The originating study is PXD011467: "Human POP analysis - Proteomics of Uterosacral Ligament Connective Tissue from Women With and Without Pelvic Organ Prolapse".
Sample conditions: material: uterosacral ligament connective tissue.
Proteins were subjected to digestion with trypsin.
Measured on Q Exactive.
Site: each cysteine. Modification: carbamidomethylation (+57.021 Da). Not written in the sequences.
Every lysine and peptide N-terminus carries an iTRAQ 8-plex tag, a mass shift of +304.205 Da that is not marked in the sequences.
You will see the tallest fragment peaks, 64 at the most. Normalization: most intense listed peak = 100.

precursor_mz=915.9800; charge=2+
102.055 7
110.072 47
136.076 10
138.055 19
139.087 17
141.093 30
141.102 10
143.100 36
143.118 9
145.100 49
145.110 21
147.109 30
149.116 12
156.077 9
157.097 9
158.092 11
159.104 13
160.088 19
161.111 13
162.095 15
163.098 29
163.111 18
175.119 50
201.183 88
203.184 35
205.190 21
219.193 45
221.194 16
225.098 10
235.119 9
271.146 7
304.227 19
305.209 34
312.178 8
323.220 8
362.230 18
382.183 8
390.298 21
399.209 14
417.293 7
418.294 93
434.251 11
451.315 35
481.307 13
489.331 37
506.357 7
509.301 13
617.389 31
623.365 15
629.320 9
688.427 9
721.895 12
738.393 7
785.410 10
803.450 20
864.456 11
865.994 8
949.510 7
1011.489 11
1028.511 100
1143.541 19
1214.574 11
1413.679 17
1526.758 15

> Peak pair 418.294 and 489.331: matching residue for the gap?
Here the gap is 71.037, a match for alanine (A) with its residue mass of 71.037.

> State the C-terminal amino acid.
It is arginine (R).

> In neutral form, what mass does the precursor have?
With 1.00728 as the proton mass, (m/z − 1.00728) × 2 = 1829.945 Da.

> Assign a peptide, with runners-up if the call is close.
LAQAN(deam)GWGVMVSHR, confident

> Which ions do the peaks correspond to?
ion	m/z
y9	1028.511
b1	418.294
y1	175.119
Imm-H	110.072
b2	489.331
b3	617.389
a1	390.298
b5	803.450
y10	1143.541
y13	1413.679
y3	399.209
y11	1214.574
y1-NH3	158.092
y9-NH3	1011.489
y7	785.410
b4	688.427
y5	629.320
y2	312.178
y3-NH3	382.183